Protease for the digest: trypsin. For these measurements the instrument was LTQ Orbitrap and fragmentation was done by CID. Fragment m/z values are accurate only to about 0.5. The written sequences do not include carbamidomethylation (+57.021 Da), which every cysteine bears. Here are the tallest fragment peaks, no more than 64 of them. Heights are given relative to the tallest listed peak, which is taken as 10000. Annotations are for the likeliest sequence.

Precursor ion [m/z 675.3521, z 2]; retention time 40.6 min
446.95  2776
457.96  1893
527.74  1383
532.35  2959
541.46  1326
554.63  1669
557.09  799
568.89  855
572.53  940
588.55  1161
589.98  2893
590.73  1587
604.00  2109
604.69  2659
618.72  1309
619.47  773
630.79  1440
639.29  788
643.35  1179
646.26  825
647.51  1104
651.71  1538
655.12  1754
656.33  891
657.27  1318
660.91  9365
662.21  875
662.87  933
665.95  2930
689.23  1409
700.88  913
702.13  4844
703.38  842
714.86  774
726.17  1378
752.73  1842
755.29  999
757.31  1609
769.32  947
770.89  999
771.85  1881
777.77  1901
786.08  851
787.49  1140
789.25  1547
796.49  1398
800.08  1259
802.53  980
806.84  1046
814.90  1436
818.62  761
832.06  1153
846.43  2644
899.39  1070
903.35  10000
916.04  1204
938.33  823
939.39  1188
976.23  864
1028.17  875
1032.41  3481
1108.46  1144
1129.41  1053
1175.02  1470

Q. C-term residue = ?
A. R, that is, arginine.

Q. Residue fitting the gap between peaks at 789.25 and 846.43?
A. The spacing comes out at 57.18. That corresponds to glycine (G), residue mass 57.02.

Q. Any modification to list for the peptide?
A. Yes. Modification(s): formylation on T8.

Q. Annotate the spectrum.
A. 446.95: b4, 532.35: y4, 618.72: y11++, 689.23: b7, 789.25: y6, 846.43: y7, 903.35: y8, 1032.41: y9

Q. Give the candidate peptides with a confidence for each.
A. LGFEGGQT(fo)PLFR
Confidence in the match: 90%

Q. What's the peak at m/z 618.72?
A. mz=618.72; ion=y11++; description=the last 11 residues (GFEGGQTPLFR), charge 2+

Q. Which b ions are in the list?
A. b4 and b7.

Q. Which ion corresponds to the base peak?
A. At m/z 903.35: y8, corresponding to the last 8 residues (GGQTPLFR), charge 1+.